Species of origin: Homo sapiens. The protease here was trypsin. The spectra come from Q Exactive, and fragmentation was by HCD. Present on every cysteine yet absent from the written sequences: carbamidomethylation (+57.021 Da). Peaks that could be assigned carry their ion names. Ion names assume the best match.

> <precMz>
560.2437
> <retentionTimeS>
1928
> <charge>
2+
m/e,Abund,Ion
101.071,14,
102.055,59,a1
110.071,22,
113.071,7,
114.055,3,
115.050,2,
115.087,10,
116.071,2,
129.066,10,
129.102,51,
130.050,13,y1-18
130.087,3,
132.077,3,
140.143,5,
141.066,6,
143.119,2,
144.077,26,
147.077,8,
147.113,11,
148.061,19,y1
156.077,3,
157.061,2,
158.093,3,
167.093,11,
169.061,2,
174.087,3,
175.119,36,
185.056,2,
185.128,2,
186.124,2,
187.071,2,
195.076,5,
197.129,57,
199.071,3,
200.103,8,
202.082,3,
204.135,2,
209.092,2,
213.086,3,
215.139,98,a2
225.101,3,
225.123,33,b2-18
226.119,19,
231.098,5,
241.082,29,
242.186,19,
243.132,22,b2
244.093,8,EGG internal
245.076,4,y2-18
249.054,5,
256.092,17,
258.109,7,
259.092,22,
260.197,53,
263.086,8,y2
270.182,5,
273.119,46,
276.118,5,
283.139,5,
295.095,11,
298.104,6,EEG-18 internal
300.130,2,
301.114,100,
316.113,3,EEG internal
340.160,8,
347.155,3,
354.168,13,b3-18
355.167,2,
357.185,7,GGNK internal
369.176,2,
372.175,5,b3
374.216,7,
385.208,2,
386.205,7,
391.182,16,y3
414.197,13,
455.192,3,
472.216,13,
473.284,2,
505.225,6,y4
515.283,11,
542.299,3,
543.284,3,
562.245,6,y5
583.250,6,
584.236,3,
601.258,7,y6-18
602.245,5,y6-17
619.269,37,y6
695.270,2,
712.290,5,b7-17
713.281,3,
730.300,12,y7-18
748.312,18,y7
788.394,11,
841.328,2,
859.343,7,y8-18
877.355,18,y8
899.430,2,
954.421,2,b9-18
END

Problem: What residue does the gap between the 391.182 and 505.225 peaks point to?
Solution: Subtraction gives 114.043, which matches the residue mass of asparagine (N) (114.043).

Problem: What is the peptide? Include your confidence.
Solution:
* ELEEGGNKDE [firm]